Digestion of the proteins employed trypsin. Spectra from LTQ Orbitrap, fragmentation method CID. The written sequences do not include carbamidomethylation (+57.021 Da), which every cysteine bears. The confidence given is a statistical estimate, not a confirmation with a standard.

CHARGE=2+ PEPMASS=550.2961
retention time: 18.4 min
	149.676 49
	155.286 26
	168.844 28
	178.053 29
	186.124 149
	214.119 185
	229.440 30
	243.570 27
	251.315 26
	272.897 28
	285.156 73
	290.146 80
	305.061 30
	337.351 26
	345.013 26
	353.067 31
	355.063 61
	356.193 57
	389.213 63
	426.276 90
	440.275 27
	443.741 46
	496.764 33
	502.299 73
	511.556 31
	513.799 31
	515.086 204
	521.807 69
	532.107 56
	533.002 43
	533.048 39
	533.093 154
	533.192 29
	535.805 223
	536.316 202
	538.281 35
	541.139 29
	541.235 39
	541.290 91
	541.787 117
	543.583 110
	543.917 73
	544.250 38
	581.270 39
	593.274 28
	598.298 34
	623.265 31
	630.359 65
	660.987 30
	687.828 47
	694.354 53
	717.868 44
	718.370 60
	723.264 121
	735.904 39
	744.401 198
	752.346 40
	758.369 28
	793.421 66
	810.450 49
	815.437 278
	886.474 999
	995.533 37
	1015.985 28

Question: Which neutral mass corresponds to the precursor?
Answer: Subtract 1.00728 from the m/z and multiply the result by 2: 1098.578 Da.

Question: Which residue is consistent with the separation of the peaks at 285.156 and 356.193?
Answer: They sit 71.037 apart, and that matches alanine (A) (residue mass 71.037).

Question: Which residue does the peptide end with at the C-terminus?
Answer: R, arginine.

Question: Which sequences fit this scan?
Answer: NVAANQLVDR
Assignment confidence: confident, 99%
Other possibilities: nothing close

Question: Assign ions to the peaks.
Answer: 186.124: a2 | 214.119: b2 | 285.156: b3 | 290.146: y2 | 356.193: b4 | 389.213: y3 | 443.741: y8²⁺ | 502.299: y4 | 541.290: prec-H2O²⁺ | 541.787: prec-NH3²⁺ | 581.270: b6-NH3 | 598.298: b6 | 630.359: y5 | 694.354: b7-NH3 | 744.401: y6 | 793.421: b8-NH3 | 810.450: b8 | 815.437: y7 | 886.474: y8

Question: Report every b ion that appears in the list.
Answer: b2, b3, b4, b6 and b8.

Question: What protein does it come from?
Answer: tRNA (Adenine-N(1))-methyltransferase (D7S40_03850, A0A641ADB8), residues 59 to 68 (other genes whose proteins hold it: 4).